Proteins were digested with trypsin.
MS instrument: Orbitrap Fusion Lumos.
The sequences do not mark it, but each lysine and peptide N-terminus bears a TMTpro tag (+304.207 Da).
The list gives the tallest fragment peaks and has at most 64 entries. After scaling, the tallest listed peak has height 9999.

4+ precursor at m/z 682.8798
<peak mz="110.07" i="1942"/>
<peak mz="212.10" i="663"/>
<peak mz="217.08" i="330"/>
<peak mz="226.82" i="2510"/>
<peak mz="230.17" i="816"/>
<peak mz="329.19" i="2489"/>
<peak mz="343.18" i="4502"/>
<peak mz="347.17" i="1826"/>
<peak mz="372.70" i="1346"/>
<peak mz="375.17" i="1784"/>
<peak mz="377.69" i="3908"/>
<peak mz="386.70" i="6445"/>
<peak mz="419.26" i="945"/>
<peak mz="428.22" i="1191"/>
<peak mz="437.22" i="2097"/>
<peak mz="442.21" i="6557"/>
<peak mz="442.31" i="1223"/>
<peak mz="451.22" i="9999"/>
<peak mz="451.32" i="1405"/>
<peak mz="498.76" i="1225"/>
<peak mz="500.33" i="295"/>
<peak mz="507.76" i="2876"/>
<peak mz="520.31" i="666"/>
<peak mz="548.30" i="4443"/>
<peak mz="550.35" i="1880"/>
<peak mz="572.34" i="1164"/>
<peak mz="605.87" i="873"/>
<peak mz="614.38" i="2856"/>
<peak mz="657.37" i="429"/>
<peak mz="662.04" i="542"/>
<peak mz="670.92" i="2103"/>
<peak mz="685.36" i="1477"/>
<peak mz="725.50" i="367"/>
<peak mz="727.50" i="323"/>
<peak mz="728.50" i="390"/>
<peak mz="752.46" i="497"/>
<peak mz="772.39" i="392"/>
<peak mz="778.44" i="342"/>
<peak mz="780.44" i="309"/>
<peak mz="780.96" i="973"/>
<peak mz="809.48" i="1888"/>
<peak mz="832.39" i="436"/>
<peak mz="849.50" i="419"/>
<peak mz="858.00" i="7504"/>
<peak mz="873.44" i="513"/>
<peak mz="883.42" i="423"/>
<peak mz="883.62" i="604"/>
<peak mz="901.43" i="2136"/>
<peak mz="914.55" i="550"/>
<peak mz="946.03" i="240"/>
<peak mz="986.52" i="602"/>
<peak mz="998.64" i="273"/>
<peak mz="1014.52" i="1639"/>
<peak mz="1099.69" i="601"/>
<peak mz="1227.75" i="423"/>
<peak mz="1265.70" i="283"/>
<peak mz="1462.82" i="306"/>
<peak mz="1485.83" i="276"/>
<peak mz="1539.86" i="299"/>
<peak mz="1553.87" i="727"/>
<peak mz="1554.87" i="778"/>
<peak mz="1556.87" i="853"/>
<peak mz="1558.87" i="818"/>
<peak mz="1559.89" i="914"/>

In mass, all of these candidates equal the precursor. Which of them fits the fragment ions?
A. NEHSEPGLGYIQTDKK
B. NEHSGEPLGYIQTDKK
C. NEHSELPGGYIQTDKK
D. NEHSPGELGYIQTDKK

C - NEHSELPGGYIQTDKK. Count the b and y ions that match: 20 for A, 17 for B, 25 for C and 17 for D.

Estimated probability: 99%
Peak labels: 110.07: imm(H), 212.10: int(PGG), 217.08: int(SE), 343.18: b3++, 375.17: int(PGGY), 377.69: b4-H2O++, 386.70: b4++, 419.26: b1, 442.21: b5-H2O++, 442.31: y2++, 451.22: b5++, 451.32: y1, 498.76: b6-H2O++, 507.76: b6++, 520.31: a2, 548.30: b2, 550.35: y4++, 572.34: y10+++, 605.87: y5-NH3++, 614.38: y5++, 657.37: a3, 670.92: y6++, 685.36: b3, 752.46: y7++, 772.39: b4, 780.96: y8++, 809.48: y9++, 849.50: y10-NH3++, 858.00: y10++, 873.44: a5, 883.42: b5-H2O, 883.62: y2, 901.43: b5, 914.55: y11++, 986.52: a6, 998.64: y3, 1014.52: b6, 1099.69: y4, 1227.75: y5